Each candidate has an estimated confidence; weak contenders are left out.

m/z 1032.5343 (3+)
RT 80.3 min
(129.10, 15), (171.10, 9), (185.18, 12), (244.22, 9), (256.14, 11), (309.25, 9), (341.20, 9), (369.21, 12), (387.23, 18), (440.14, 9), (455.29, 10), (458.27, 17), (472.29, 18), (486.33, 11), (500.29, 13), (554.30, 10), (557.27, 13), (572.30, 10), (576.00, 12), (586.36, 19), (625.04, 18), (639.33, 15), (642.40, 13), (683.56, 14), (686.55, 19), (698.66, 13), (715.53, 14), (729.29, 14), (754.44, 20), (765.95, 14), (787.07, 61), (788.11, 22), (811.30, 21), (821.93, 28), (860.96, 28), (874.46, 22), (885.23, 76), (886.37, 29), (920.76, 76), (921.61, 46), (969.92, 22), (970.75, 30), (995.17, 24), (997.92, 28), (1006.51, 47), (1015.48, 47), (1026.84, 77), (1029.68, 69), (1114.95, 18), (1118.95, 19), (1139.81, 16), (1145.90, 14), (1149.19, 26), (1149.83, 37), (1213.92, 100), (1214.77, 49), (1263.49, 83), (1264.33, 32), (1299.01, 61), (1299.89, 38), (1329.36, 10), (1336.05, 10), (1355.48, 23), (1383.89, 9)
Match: LSDALAVEDDQVAPVPLNVVETSSSVRER
Match probability: 90%
Not ruled out: none
Chemical formula: C131H219N37O49
Calculated mass: 3094.5782 Da
Cleavages seen: 13 of 28
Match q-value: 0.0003
Protein: Kinectin (KTN1, Q86UP2)
Organism: Homo sapiens
Observed mass: 3094.581 Da
Interpreted peaks:
b4 387.23
b5 500.29
y11++ 625.04
y6-H2O 715.53
y14++ 787.07
b16++ 811.30
y16++ 885.23
y17++ 920.76
y28+++ 995.17
precursor-H2O+++ 1026.84
b10 1029.68
y21++ 1149.19
y10 1149.83
y22++ 1213.92
y23++ 1263.49
y24++ 1299.01
y25++ 1355.48

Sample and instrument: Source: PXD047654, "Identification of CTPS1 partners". Species: Homo sapiens. Sample details: strain: HEK293T; material: cells; extract: GFP-Trap immunoprecipitate, on-bead tryptic digest. Cleaved with trypsin. Instrument and fragmentation method: Orbitrap Fusion, HCD. Expect fragment mass errors of up to 0.5 m/z.